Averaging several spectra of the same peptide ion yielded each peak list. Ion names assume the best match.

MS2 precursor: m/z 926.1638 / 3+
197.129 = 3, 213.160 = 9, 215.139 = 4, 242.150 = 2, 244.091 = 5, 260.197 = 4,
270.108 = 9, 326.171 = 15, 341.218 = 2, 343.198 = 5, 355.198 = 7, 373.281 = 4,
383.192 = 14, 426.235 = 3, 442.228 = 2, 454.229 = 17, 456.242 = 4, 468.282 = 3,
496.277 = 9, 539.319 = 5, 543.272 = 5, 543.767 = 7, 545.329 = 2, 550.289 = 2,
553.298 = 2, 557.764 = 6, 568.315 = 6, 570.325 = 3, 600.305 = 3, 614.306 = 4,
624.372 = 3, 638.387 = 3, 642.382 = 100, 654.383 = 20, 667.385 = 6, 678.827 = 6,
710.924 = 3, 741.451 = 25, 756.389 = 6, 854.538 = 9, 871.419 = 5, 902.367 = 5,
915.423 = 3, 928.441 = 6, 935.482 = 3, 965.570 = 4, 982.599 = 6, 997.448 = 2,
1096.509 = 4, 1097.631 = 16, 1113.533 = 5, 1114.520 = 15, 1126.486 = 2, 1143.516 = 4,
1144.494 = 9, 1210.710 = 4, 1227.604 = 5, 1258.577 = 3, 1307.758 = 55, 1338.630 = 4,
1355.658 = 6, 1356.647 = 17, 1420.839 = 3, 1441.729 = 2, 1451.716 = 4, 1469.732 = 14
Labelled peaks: y2 at 260.197; y3 at 373.281; y5 at 545.329; y6 at 642.382; y7 at 741.451; y8 at 854.538; y9 at 982.599; y10 at 1097.631; y11 at 1210.710; y12 at 1307.758; y12++ at 654.383; y13 at 1420.839; y13++ at 710.924; b2 at 213.160; b4 at 442.228; b5 at 570.325; b7 at 756.389; b8 at 871.419; b9 at 928.441; b10 at 1114.520; b10++ at 557.764; b11 at 1227.604; b11++ at 614.306; b12 at 1356.647; b12++ at 678.827; b13 at 1469.732; y6-H2O at 624.372; y9-NH3 at 965.570; b5-NH3 at 553.298; b10-H2O at 1096.509; b12-H2O at 1338.630; b13-H2O at 1451.716; a13 at 1441.729; int VP at 197.129; int QL at 242.150; int DQ at 244.091; int PGD at 270.108; int PID at 326.171; int QLV at 341.218; int PGDI at 383.192; int PIDQ at 454.229; int DQLV at 456.242; int PGDII at 496.277
Proposed peptides:
- VINDKGEN[+0.9840]GWLEIPIDQLVPGDIIK: 99%
Modified residues: deamidation on N8; Theoretical neutral mass: 2775.4695 Da; Intensity explained: 82%; Bond coverage: 19 of 24; From protein: Magnesium-transporting ATPase, P-type 1 (mgtA, P0ABB8); Protein positions: 162-186

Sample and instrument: The sample was prepared from Escherichia coli. The fragments were produced by HCD.